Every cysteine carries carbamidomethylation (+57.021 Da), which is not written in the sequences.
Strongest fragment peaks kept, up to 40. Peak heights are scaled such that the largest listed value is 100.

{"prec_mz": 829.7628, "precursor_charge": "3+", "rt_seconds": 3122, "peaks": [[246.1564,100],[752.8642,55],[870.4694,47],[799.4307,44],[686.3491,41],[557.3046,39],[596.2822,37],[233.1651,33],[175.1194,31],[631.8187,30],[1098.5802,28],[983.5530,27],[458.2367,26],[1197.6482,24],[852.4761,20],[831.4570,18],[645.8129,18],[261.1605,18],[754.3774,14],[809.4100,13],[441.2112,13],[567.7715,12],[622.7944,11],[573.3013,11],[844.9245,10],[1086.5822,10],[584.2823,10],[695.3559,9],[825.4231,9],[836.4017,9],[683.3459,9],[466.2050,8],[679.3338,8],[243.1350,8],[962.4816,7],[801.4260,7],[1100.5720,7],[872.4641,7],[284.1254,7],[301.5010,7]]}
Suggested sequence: FLADHVAAHGDGVVDLAIEVPDAR
Probability correct: 99%
PTMs: none | Elemental formula: C110H171N31O35 | Matched intensity: 80% | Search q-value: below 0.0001 | From protein: 4-hydroxyphenylpyruvate dioxygenase (hppD, A0ABY6I8Q6) | Residues: 88-111
Interpreted peaks: y1 = 175.1194, a2 = 233.1651, internal IE = 243.1350, y2 = 246.1564, b2 = 261.1605, internal PDA = 284.1254, y4-NH3 = 441.2112, y4 = 458.2367, y5 = 557.3046, b11 2+ = 567.7715, b5 = 584.2823, b12 2+ = 596.2822, b13 2+ = 645.8129, b6 = 683.3459, y6 = 686.3491, b14 2+ = 695.3559, b15 2+ = 752.8642, y7 = 799.4307, b16 2+ = 809.4100, b8 = 825.4231, b17 2+ = 844.9245, y8 = 870.4694, b9 = 962.4816, y9 = 983.5530, y10 = 1098.5802, y11 = 1197.6482

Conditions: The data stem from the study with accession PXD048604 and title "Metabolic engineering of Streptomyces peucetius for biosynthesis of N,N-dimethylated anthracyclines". Taxonomy: Streptomyces peucetius subsp. caesius. enzyme=trypsin. Setup: Q Exactive HF, HCD.